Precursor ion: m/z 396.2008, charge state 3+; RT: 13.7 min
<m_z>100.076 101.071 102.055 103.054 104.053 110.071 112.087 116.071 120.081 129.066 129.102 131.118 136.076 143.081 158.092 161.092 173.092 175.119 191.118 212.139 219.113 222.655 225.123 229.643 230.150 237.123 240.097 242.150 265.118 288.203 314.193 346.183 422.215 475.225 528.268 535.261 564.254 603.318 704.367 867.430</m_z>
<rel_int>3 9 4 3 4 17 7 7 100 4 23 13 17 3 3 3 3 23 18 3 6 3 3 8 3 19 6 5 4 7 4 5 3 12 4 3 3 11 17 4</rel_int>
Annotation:
175.12 → y(1) +R
346.18 → y(3) +NG
475.23 → y(4) +E
603.32 → y(5) +K
704.37 → y(6) +T
867.43 → y(7) +Y
219.11 → b(2) +FA
158.09 → y(1)-NH3
191.12 → a(2)
173.09 → internal-AT
212.14 → internal-TK-H2O
230.15 → internal-TK
237.12 → internal-TY-CO
265.12 → internal-TY
102.06 → imm(E)
112.09 → imm(R-NH3)
120.08 → imm(F)
136.08 → imm(Y)
Possible sequences:
#1 FATYTKENGR (99%)
PTMs: none
Molecular formula: C52H79N15O17
Precursor mass error: +2.3 ppm
Matched intensity: 65%
Cleavages seen: 7 of 9
Measured neutral mass: 1185.581 Da
Order taken from the database: F1-A2, N8-G9

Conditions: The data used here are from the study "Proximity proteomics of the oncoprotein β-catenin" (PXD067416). Origin (species): Homo sapiens. Recorded for this sample: strain: HEK293T; material: cells, streptavidin pull-down of biotinylated proteins; treatment: biotin; dose: 500 µM biotin; time: 3 h biotin labelling; medium: DMEM with 10% fetal bovine serum. Digested with trypsin. Measured on LTQ Orbitrap Velos (HCD).